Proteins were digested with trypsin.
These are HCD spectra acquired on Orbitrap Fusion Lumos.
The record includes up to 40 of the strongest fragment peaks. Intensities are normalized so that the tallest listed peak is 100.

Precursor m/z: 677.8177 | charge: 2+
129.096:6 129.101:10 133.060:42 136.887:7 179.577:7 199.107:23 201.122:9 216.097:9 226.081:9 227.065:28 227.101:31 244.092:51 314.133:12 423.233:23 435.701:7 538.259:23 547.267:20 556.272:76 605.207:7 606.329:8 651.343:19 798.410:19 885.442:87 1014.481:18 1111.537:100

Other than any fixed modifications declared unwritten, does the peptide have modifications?
None to report.

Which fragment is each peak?
| m/z | ion |
|---|---|
| 199.107 | PE-CO internal |
| 216.097 | a2 |
| 226.081 | b2-H2O |
| 227.065 | b2-NH3 |
| 227.101 | PE internal |
| 244.092 | b2 |
| 314.133 | PES internal |
| 423.233 | y3 |
| 538.259 | y4 |
| 547.267 | y9-H2O++ |
| 556.272 | y9++ |
| 651.343 | y5 |
| 798.410 | y6 |
| 885.442 | y7 |
| 1014.481 | y8 |
| 1111.537 | y9 |

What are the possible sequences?
#1 DQPESFIDFTR (99%)

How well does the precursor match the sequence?
theoretical_mz=677.8173; error=+0.6 ppm.